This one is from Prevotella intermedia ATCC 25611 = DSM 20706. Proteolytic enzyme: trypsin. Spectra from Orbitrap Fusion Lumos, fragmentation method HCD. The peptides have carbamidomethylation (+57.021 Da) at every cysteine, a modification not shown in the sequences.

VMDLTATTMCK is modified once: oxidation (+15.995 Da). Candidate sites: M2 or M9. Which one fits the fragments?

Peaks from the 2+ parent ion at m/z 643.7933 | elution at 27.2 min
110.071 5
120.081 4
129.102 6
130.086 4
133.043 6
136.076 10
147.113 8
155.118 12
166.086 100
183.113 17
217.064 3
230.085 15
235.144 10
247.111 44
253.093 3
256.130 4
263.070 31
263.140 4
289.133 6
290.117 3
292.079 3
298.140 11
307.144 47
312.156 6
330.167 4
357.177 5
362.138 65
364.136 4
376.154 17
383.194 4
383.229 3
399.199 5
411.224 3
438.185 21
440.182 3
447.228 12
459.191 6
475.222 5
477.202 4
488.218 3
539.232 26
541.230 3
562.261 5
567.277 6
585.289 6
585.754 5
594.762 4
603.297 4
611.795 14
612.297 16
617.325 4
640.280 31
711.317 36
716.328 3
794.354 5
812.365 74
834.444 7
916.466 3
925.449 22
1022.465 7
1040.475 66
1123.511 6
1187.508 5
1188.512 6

What is seen for b3 at 362.138, y7 at 812.365 and y9 at 1040.475 fits M2 and does not fit M9. Site = M2; peptide = VM[+15.9949]DLTATTMCK.

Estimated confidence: 99%
Matched peaks: {"129.102": "y1-H2O", "130.086": "y1-NH3", "133.043": "C(cam) immonium", "147.113": "y1", "183.113": "b2-CH4SO", "247.111": "b2", "263.070": "M[+15.9949]D internal", "289.133": "y2-H2O", "290.117": "y2-NH3", "292.079": "MC internal", "298.140": "b3-CH4SO", "307.144": "y2", "312.156": "DLT-H2O internal", "330.167": "DLT internal", "362.138": "b3", "376.154": "M[+15.9949]DL internal", "411.224": "b4-CH4SO", "438.185": "y3", "447.228": "a4", "475.222": "b4", "477.202": "M[+15.9949]DLT internal", "539.232": "y4", "611.795": "precursor-CH4SO^2", "612.297": "precursor-CH4SO^2 M+1", "640.280": "y5", "711.317": "y6", "794.354": "y7-H2O", "812.365": "y7", "925.449": "y8", "1022.465": "y9-H2O", "1040.475": "y9", "1123.511": "y10-CH4SO", "1187.508": "y10", "1188.512": "y10 M+1"}